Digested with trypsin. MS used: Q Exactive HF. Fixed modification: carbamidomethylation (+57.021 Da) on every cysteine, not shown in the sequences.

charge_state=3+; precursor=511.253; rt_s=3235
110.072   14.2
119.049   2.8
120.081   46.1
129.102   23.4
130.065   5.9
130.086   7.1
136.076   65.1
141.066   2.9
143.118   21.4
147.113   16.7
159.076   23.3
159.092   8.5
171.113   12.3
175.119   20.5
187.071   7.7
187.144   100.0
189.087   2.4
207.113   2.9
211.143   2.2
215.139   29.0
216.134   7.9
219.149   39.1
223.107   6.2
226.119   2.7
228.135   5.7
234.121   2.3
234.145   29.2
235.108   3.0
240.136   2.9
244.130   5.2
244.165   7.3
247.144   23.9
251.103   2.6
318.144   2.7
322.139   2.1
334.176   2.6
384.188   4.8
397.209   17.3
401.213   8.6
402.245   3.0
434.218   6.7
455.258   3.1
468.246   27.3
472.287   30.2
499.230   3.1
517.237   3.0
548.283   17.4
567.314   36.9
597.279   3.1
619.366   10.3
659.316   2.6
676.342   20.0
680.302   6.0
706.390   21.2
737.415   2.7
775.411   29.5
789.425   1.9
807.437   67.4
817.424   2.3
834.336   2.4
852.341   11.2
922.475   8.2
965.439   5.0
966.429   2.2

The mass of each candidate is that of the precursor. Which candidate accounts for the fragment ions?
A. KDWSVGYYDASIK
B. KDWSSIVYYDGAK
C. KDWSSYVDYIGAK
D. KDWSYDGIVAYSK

Option D.

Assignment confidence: 0.99
Ions assigned:
m/z 147.113: y1+
m/z 234.145: y2+
m/z 397.209: y3+
m/z 468.246: y4+
m/z 567.314: y5+
m/z 737.415: y7+
m/z 244.130: b2+
m/z 517.237: b4+
m/z 680.302: b5+
m/z 852.341: b7+
m/z 965.439: b8+
m/z 129.102: y1-H2O+
m/z 130.086: y1-NH3+
m/z 226.119: b2-H2O+
m/z 499.230: b4-H2O+
m/z 834.336: b7-H2O+
m/z 216.134: a2+
m/z 322.139: int(AYS)
m/z 334.176: int(VAY)
m/z 136.076: Y immonium
m/z 159.092: W immonium